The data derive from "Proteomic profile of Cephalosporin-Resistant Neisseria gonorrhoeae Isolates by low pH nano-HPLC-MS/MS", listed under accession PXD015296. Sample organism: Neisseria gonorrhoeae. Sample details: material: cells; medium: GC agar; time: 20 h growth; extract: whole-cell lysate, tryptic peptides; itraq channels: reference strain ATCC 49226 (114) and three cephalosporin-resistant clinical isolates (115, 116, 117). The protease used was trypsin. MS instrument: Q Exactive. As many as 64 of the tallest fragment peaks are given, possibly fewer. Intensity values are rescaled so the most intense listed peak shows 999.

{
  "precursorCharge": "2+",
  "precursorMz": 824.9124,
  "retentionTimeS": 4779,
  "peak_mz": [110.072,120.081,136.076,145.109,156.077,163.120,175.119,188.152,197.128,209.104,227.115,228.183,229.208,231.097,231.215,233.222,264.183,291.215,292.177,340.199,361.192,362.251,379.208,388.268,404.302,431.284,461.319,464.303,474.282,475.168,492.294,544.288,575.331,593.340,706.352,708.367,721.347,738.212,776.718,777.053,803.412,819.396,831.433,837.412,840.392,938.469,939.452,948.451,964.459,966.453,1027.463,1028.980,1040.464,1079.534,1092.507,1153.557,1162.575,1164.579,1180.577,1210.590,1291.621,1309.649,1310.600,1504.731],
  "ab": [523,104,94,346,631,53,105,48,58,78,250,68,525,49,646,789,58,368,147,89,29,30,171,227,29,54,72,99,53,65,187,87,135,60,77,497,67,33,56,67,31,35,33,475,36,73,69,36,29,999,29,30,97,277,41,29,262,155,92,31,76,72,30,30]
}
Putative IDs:
1) (itraq4)-FSITDEEITELAH (prob. 99%)
Modified residues: an iTRAQ 4-plex tag on the N-terminus | Calculated mass: 1647.8114 Da | Share of listed intensity explained: 57% | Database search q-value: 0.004 | Peptide ends: one end was not made by the enzyme | Residues whose order the peaks leave open: none
What each peak is: [(110.07, "Imm-H"), (120.08, "Imm-F"), (145.11, "cleaved tag"), (156.08, "y1"), (209.10, "y2-H2O"), (227.12, "y2"), (231.10, "TE internal"), (264.18, "a1"), (292.18, "b1"), (340.20, "y3"), (379.21, "b2"), (464.30, "a3"), (474.28, "b3-H2O"), (475.17, "TDEE internal"), (492.29, "b3"), (575.33, "b4-H2O"), (593.34, "b4"), (708.37, "b5"), (819.40, "b6-H2O"), (837.41, "b6"), (948.45, "b7-H2O"), (966.45, "b7"), (1079.53, "b8"), (1162.58, "b9-H2O"), (1180.58, "b9"), (1291.62, "b10-H2O")]